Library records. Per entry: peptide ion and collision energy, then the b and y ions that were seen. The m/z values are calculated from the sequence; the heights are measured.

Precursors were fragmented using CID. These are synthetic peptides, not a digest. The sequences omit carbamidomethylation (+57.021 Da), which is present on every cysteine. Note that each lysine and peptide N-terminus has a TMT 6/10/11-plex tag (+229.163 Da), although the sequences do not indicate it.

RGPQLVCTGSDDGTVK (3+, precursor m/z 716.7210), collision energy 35
334.706 50 b4++
376.276 270 y1
386.271 40 b1
391.248 90 b5++
432.237 20 y6++
440.782 120 b6++
475.344 260 y2
504.264 10 y8++
520.797 140 b7++
554.788 40 y9++
571.321 100 b8++
576.392 90 y3
599.832 110 b9++
633.413 759 y4
634.803 220 y10++
643.348 90 b10++
668.404 40 b4
684.337 130 y11++
700.861 999 b11++
740.879 20 y12++
748.440 340 y5
758.375 959 b12++
781.488 70 b5
786.885 120 b13++
837.409 120 b14++
853.435 40 y14++
863.467 150 y6
880.557 110 b6
881.946 40 y15++
886.944 130 b15++
950.499 80 y7
1007.521 120 y8
1040.587 20 b7
1108.568 80 y9
1141.635 10 b8
1268.599 60 y10
1367.667 20 y11
1400.715 10 b11
1515.742 20 b12

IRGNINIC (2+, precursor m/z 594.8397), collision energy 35
179.048 90 y1
292.133 90 y2
335.714 50 b4++
343.254 100 b1
392.256 70 b5++
406.175 30 y3
423.716 20 y7++
449.277 889 b6++
499.355 50 b2
505.819 999 b7++
519.260 20 y4
556.377 30 b3
670.420 30 b4
783.504 120 b5
846.425 120 y7
897.547 370 b6
1010.631 220 b7

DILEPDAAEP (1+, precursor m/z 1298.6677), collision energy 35
458.281 40 b2
571.365 110 b3
599.267 10 y6
700.408 509 b4
797.461 20 b5
912.488 350 b6
954.478 10 y9
983.525 170 b7
1054.562 260 b8
1183.604 999 b9